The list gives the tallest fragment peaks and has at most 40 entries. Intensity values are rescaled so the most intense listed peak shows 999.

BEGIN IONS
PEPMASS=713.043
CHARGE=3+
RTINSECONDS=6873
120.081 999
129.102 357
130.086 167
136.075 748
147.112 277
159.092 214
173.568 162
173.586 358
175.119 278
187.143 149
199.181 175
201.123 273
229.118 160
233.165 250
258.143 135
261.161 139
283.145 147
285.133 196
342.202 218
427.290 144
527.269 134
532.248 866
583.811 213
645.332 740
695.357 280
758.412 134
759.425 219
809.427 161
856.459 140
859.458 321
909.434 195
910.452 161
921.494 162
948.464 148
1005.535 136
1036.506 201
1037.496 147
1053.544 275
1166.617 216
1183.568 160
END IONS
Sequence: LLDIIDTAVFDYLIGNADR
Match probability: 90%
Next best: -
Modifications: none
Theoretical neutral mass: 2136.1103 Da
Backbone bonds with an ion: 7 of 18
Protein match: Glycosaminoglycan xylosylkinase (Fam20b, Q8VCS3)
Location: 272-290
Organism: Mus musculus
Measured neutral mass: 2136.107 Da
Labelled peaks: 120.081 F immonium, 532.248 y5, 136.075 Y immonium, 645.332 y6, 175.119 y1, 201.123 LD-CO internal, 342.202 b3, 1036.506 y9, 199.181 a2, 1183.568 y10, 229.118 LD internal, 758.412 y7

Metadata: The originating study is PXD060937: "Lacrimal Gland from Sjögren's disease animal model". Material from Mus musculus was analysed. Experimental condition: material: lacrimal gland; strain: BALB/c; health: healthy control; time: 38 weeks of age; extract: urea lysate, S-Trap tryptic digest. Protease for the digest: trypsin. Recorded with HCD fragmentation (instrument: Orbitrap Fusion ETD).